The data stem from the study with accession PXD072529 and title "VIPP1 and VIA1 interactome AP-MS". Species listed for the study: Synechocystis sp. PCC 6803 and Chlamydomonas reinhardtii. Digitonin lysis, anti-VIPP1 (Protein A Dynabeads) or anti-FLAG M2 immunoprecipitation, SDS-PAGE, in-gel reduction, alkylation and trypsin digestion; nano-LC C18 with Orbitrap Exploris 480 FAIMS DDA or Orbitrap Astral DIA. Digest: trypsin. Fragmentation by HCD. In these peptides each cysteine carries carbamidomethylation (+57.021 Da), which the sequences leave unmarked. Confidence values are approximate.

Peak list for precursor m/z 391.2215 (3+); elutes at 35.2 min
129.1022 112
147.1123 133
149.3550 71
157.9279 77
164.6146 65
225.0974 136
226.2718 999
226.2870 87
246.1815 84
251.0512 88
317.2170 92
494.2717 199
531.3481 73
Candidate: SHAVVM(+15.99)LTAVK
Confidence: 99%
Modifications: oxidation on M6 | Calculated mass: 1170.6431 Da | Matched intensity: 37% | Backbone bonds with an ion: 6 of 10 | From protein: Kinesin motor domain-containing protein (CHLRE_13g588600v5, A0A2K3D0X3) | Protein's organism: Chlamydomonas reinhardtii | Precursor neutral mass: 1170.643 Da | Order not shown by the fragments: S1-H2, A3-V5, L7-T8
Peak assignments:
147.1123: y1+
246.1815: y2+
317.2170: y3+
531.3481: y5+
225.0974: b2+
494.2717: b5+
129.1022: y1-H2O+